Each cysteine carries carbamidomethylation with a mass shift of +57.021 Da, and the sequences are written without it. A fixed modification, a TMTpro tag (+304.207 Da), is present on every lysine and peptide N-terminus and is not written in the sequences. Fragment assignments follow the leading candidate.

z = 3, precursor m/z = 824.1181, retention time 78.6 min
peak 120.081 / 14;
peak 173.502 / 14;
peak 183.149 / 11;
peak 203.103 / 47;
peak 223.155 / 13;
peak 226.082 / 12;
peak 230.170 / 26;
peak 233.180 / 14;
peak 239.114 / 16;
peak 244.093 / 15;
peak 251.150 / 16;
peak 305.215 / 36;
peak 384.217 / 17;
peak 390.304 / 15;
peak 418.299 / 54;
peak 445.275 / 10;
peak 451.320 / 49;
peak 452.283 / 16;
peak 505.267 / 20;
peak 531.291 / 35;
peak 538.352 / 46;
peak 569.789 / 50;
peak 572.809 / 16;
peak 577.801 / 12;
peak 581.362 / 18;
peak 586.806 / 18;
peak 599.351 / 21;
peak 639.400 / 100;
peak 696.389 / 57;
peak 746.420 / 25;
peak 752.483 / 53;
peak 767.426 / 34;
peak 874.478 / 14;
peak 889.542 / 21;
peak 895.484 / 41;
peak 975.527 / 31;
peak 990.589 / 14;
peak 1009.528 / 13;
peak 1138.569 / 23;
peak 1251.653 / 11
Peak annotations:
ion	m/z
int. HL-CO	223.155
int. NE-H2O	226.082
int. TH	239.114
int. NE	244.093
int. HL	251.150
whole tag	305.215
a1	390.304
b1	418.299
y5^2+	445.275
y1	451.320
y2	538.352
b2	581.362
y3	639.400
b3	696.389
y4	752.483
b4	767.426
y5	889.542
b5	895.484
y6	990.589
b6	1009.528
b7	1138.569
b8	1251.653
Putative peptide: IYDAQNELSAATHLTSK 0.99
Formula: C96[13C]14H178N24[15N]4O35
Error: -1.4 ppm
Intensity explained: 63%
Bond coverage: 14 of 16
From protein: Adaptor protein, phosphotyrosine interacting with PH domain and leucine zipper 1 (Appl1, A0ABK0M7T7)
Protein positions: 47-63
Species: Rattus norvegicus
Neutral mass: 2469.332 Da
Order not fixed by the main ion series: S9-A11

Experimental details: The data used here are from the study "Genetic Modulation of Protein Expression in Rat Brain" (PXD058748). Sample origin: Rattus norvegicus. Sample details: material: whole brain. The protease here was trypsin. The mass spectrometer used was Orbitrap Fusion, with HCD as the fragmentation method.